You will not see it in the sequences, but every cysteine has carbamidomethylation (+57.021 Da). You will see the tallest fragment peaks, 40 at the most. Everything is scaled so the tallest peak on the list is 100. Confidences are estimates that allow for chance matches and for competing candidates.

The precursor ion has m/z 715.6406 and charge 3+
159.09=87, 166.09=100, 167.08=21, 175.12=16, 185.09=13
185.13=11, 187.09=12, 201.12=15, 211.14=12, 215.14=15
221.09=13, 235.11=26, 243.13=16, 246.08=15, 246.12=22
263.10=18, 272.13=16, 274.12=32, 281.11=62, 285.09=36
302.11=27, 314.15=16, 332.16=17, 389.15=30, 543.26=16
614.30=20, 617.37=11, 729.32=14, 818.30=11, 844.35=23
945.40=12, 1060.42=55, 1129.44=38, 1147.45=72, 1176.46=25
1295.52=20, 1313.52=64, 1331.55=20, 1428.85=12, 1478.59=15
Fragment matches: 166.09 [y1] | 159.09 [imm. W] | 1147.45 [b10] | 1313.52 [b12-H2O] | 281.11 [y2] | 1060.42 [b9] | 1129.44 [b10-H2O] | 274.12 [int. SW] | 389.15 [int. SWD] | 302.11 [int. WD] | 235.11 [int. SF] | 844.35 [b7] | 246.12 [int. SW-CO] | 167.08 [int. SP-H2O] | 1331.55 [b12] | 614.30 [b5] | 263.10 [y2-H2O] | 332.16 [int. PSF] | 543.26 [b4] | 272.13 [int. SPS] | 314.15 [int. PSF-H2O] | 243.13 [b2] | 215.14 [a2] | 201.12 [int. LS] | 729.32 [b6] | 185.09 [int. SP] | 945.40 [b8]
Putative IDs:
1. IEYHADDTDSPSFLSWDF | 99%
Precursor error: -0.5 ppm
Cleavages seen: 11 of 17
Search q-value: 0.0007
Protein: Biotin carboxylase (SMACR_09567, A0A8S8ZG96)
Location: 1112-1129
Species: Sordaria macrospora
Neutral mass: 2143.900 Da
Residues the ladder does not order: I1-E2, Y3-H4, P11-S12, F13-W16

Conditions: Sample from Sordaria macrospora. Recorded for this sample: material: mycelium; medium: Sordaria Westergaard's medium with 50 nM biotin and 40 mg/L arginine; time: 4 days growth; treatment: biotin boost 10 µM, 30 min; extract: biotin affinity purification (Strep-Tactin). Cleavage enzyme: trypsin. Acquisition instrument: Q Exactive HF. The software merged each recognised isotope cluster into one peak at charge 1.